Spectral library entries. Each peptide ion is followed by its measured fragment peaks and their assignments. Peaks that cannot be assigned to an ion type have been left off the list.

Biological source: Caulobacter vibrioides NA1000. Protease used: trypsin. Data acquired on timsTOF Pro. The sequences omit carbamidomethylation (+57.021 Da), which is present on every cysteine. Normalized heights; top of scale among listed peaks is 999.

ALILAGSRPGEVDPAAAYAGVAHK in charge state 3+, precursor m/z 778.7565
266.159 73 y2-18
284.168 33 y2
298.211 262 b3
355.159 33 DPAA internal
355.208 143 y3
365.192 37 GVAH internal
411.296 112 b4
454.275 65 y4
482.335 141 b5
498.216 65 PGEVD internal
511.301 122 y5
582.334 199 y6
745.397 389 y7
759.917 34 b16^2+
782.489 121 b8
816.435 132 y8
887.471 235 y9
958.509 90 y10
1055.561 103 y11
1075.570 158 y22^2+
1279.704 254 b13
1795.913 95 y18
1834.915 95 y19-18
1852.937 451 y19
1905.952 78 y20-18
1923.969 999 y20
2037.047 806 y21
ID confidence: 0.99